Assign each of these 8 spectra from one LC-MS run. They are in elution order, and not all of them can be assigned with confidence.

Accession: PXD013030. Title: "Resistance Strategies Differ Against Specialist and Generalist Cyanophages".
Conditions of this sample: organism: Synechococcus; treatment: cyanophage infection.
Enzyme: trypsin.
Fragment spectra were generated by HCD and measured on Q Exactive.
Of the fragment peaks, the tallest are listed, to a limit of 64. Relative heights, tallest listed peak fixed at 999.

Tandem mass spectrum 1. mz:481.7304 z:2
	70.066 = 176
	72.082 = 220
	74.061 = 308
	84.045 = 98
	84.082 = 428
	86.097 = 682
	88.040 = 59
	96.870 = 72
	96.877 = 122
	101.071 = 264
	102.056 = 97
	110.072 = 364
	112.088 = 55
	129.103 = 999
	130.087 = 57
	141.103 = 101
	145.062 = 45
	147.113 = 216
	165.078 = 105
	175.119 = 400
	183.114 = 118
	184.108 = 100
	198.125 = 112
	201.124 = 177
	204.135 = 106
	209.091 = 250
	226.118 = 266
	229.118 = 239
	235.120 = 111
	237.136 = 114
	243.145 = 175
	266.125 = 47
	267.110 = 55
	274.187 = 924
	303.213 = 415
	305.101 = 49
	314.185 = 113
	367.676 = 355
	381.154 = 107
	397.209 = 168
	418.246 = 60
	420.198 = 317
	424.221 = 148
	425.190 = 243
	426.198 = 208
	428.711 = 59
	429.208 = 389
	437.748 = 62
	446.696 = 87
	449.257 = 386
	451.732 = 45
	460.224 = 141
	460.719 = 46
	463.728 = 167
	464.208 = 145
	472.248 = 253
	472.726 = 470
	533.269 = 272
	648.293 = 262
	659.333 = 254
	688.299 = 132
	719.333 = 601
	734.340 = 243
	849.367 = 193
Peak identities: [(84.082, "Imm-K-NH3"), (86.097, "Imm-L/I"), (88.040, "Imm-D"), (112.088, "Imm-R-NH3"), (175.119, "y1"), (201.124, "a2"), (229.118, "b2"), (303.213, "y2"), (367.676, "y6^2"), (418.246, "y3"), (425.190, "y7^2"), (472.726, "precursor-H2O^2"), (533.269, "y4"), (734.340, "y6"), (849.367, "y7")]
Match: LDSNN[+0.9840]DKR, firm

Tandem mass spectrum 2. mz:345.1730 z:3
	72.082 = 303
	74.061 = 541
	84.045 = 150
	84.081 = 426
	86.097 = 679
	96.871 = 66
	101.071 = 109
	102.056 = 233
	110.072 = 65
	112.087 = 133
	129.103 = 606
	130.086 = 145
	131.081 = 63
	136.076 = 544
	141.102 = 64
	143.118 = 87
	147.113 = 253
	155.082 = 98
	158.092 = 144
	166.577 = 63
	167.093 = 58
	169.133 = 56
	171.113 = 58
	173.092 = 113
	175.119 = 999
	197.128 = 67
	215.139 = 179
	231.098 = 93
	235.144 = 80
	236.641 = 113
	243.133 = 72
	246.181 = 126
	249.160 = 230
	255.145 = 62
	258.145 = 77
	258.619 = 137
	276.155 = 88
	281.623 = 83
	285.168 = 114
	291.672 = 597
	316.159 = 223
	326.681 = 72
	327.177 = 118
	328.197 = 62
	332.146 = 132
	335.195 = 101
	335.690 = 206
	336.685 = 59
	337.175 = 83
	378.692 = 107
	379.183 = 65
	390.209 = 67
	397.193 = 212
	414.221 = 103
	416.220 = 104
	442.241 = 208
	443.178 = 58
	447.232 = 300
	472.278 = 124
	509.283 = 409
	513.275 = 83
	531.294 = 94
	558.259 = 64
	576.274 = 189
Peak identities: [(72.082, "Imm-V"), (74.061, "y1^2"), (84.045, "Imm-E-H2O"), (84.081, "Imm-K-NH3"), (102.056, "Imm-E"), (110.072, "Imm-H"), (129.103, "y1-H2O"), (130.086, "y1-NH3"), (147.113, "y1"), (166.577, "b2^2"), (167.093, "a1"), (231.098, "b3^2"), (236.641, "y4^2"), (258.145, "y2-H2O"), (276.155, "y2"), (281.623, "b4^2"), (332.146, "b2"), (443.178, "b3-H2O"), (472.278, "y4")]
Match: [+57.0215]-HHETPVEK, speculative; HH[+57.0215]ETPVEK, speculative; H[+57.0215]HETPVEK, speculative
Same sequence; the site is what is uncertain.

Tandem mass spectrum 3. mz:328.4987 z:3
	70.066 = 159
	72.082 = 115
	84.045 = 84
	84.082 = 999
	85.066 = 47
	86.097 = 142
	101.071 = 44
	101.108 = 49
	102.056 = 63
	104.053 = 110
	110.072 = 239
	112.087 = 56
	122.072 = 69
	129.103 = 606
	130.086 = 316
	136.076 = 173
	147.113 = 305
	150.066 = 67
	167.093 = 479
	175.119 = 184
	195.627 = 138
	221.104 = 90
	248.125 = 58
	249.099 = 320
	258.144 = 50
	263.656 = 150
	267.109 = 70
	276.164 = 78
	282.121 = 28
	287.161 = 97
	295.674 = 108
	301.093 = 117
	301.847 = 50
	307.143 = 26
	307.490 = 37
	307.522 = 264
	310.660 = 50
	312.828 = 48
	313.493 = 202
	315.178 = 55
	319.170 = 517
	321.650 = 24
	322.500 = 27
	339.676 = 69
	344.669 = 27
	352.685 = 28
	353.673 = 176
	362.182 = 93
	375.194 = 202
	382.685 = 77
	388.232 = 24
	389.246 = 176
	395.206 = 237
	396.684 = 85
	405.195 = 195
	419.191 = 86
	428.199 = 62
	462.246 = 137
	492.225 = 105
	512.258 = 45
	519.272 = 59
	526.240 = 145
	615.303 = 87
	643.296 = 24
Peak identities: [(70.066, "Imm-P"), (84.082, "Imm-K-NH3"), (101.108, "Imm-K"), (104.053, "Imm-M"), (110.072, "Imm-H"), (112.087, "Imm-R-NH3"), (129.103, "y1-H2O"), (130.086, "y1-NH3"), (147.113, "y1"), (167.093, "a1"), (248.125, "b4^2"), (282.121, "b2"), (322.500, "precursor-H2O^3"), (344.669, "b7-H2O^2"), (353.673, "b7^2"), (395.206, "y8^2"), (419.191, "b8^2")]
Match: [+57.0215]-HSGRPGGMK, tentative; H[+57.0215]SGRPGGMK, speculative
Same sequence; the site is what is uncertain.

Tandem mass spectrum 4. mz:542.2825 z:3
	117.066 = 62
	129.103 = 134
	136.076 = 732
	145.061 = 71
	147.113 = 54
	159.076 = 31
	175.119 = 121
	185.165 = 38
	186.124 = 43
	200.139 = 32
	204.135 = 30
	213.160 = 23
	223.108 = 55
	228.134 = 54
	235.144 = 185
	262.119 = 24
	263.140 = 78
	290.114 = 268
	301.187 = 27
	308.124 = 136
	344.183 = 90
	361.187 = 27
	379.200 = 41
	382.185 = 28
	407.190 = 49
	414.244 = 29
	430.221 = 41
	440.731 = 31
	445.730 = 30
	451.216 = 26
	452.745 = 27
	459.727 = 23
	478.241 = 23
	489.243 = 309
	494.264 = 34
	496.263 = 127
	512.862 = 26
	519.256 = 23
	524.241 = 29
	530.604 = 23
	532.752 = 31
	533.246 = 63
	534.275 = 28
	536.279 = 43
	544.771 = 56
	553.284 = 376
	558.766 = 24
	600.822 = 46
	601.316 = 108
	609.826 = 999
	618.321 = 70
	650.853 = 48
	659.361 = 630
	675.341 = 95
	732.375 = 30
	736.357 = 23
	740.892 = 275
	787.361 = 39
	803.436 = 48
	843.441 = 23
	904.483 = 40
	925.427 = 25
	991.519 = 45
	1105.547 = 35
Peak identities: [(117.066, "a2"), (136.076, "Imm-Y"), (145.061, "b2"), (175.119, "y1"), (185.165, "internal VL-CO"), (186.124, "internal KG"), (200.139, "internal LN-CO"), (213.160, "internal VL"), (228.134, "internal LN"), (235.144, "internal YV-CO"), (263.140, "internal YV"), (290.114, "b3-H2O"), (308.124, "b3"), (361.187, "y2"), (379.200, "a4"), (407.190, "b4"), (452.745, "y7^2"), (494.264, "y12^3"), (496.263, "y8^2"), (536.279, "precursor-H2O^3"), (544.771, "y9-NH3^2"), (553.284, "y9^2"), (600.822, "y10-H2O^2"), (601.316, "y10-NH3^2"), (609.826, "y10^2"), (618.321, "y4"), (650.853, "y11-NH3^2"), (659.361, "y11^2"), (675.341, "y5"), (732.375, "y12-NH3^2"), (740.892, "y12^2"), (803.436, "y6"), (904.483, "y7"), (991.519, "y8")]
Match: GSYVLNSTKGEKE[+57.0215]R, speculative; GSYVLNSTKGEK[+57.0215]ER, speculative; GSYVLNSTKGE[+57.0215]KER, speculative
Same sequence; the site is what is uncertain.

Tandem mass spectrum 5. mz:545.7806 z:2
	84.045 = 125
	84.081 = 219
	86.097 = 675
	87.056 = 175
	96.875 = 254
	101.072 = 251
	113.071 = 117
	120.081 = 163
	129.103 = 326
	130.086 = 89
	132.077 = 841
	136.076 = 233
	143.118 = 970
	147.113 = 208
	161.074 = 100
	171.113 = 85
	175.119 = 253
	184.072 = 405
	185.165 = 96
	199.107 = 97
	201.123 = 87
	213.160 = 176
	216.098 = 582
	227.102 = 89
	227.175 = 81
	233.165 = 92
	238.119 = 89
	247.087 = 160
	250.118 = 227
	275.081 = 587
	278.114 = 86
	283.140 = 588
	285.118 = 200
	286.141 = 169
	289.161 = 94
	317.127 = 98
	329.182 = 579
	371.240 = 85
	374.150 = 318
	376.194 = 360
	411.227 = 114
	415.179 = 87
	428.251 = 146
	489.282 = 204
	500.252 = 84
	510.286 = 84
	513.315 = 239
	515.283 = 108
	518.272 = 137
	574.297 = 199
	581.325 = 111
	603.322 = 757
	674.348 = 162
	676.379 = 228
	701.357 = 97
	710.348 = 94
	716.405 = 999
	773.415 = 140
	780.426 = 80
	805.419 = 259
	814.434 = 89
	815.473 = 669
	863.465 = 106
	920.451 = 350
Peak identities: [(84.045, "Imm-E-H2O"), (86.097, "Imm-L/I"), (136.076, "Imm-Y"), (143.118, "a1"), (171.113, "b1"), (175.119, "y1"), (286.141, "b2"), (415.179, "b3"), (513.315, "y5"), (676.379, "y6"), (805.419, "y7"), (920.451, "y8")]
Match: [+57.0215]-IDEYGPIAR, fair

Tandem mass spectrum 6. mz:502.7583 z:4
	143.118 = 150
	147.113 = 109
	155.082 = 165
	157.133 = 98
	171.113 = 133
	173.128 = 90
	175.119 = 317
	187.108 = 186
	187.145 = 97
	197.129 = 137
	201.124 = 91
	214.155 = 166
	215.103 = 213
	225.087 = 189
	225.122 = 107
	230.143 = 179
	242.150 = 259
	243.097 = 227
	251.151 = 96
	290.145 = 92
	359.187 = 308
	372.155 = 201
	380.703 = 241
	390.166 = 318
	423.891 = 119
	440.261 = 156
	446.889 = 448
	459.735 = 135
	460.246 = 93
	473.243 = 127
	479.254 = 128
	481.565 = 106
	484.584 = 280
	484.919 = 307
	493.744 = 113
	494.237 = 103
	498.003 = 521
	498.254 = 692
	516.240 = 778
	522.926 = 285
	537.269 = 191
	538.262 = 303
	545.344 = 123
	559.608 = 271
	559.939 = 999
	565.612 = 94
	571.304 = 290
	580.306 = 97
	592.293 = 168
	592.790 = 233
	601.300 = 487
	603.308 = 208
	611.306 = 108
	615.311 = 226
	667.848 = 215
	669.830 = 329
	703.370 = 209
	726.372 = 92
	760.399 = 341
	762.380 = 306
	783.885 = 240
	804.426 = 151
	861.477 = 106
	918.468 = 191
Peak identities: [(175.119, "y1"), (230.143, "y3^2"), (359.187, "y5^2"), (446.889, "y10^3"), (473.243, "y7^2"), (484.584, "y11^3"), (484.919, "y11^3 13C"), (494.237, "internal QDLH"), (498.003, "precursor-H2O^4"), (498.254, "precursor-NH3^4"), (522.926, "y12^3"), (537.269, "y8^2"), (538.262, "b5-H2O"), (565.612, "y13^3"), (592.293, "y9-H2O^2"), (592.790, "y9-NH3^2"), (601.300, "y9^2"), (603.308, "y14^3"), (669.830, "y10^2"), (726.372, "y11^2"), (783.885, "y12^2")]
Match: QALQDLHQQLDEEQRR with an M+1 precursor, firm

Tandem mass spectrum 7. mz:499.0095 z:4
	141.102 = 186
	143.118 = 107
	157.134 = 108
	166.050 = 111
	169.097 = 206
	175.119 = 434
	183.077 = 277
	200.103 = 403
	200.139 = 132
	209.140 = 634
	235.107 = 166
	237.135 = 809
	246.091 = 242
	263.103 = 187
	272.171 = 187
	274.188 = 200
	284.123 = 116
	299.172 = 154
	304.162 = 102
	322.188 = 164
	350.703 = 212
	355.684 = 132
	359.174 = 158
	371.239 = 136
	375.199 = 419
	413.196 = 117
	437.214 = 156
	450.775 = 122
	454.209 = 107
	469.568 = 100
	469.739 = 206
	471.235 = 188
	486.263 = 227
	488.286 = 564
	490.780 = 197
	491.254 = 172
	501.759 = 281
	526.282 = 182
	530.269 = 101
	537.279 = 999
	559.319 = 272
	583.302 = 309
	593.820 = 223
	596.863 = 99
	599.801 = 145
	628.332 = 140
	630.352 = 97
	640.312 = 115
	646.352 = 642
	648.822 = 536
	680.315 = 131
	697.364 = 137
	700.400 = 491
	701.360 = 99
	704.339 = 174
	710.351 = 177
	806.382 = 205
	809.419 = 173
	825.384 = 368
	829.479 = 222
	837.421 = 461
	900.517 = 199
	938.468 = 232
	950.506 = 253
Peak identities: [(175.119, "y1"), (209.140, "a2"), (237.135, "b2"), (304.162, "y2"), (375.199, "y3"), (488.286, "y4"), (501.759, "b10^2"), (537.279, "b11^2"), (559.319, "y5"), (593.820, "b12^2"), (646.352, "y6"), (806.382, "y7"), (809.419, "b16^2")]
Match: HVPDRPGTAAALC[+57.0215]SALAER with an M+1 precursor, firm

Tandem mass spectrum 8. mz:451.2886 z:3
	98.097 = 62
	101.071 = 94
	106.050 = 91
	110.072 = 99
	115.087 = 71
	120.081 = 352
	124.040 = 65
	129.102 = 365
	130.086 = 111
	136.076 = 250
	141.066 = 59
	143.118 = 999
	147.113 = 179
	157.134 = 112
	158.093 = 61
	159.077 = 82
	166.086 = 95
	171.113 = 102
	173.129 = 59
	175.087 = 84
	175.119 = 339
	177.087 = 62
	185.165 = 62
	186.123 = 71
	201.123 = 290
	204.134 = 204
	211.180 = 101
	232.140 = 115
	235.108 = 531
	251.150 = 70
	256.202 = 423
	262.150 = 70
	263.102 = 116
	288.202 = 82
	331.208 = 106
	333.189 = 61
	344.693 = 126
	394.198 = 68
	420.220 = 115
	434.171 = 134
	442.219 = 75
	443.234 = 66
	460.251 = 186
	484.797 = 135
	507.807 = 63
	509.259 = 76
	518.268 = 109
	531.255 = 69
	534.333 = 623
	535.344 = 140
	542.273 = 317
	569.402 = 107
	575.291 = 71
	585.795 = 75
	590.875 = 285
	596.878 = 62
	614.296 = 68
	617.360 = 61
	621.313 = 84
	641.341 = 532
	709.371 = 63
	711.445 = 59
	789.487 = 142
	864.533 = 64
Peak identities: none made
Match: no confident match